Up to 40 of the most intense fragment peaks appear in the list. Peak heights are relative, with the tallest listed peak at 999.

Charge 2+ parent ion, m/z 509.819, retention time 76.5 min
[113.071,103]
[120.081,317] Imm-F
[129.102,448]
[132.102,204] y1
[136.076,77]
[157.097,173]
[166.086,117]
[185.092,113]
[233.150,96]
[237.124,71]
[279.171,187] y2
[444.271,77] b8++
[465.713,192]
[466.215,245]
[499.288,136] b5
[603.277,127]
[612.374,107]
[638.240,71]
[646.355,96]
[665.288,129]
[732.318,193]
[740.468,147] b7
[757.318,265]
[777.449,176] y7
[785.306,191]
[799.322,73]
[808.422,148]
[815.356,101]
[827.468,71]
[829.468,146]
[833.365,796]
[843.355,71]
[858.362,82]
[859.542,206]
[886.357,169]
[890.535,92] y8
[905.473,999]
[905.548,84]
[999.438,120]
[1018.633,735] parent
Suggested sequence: KLADAKIFL
Match confidence: 0.99
Could also be: none close
Chemical formula: C49H83N11O12 | Calculated monoisotopic mass: 1017.6223 Da | Explained intensity: 26% | Bonds covered: 5 of 8 | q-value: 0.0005 | Precursor neutral mass: 1017.623 Da | Residues whose order the peaks leave open: A3-A5, K6-I7

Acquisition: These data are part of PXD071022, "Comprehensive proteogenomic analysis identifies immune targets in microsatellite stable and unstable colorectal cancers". The biological source of the sample is Homo sapiens. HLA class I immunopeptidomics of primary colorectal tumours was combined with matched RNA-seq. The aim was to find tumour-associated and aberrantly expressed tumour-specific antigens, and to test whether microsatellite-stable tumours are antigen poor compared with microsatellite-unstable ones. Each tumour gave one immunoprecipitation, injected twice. The sample: material: primary tumor tissue (rectum); clinical group: rectum adenocarcinoma; extract: HLA class I peptides (W6/32 immunoprecipitation). These are peptides measured without any protease digest. The data come from Orbitrap Ascend.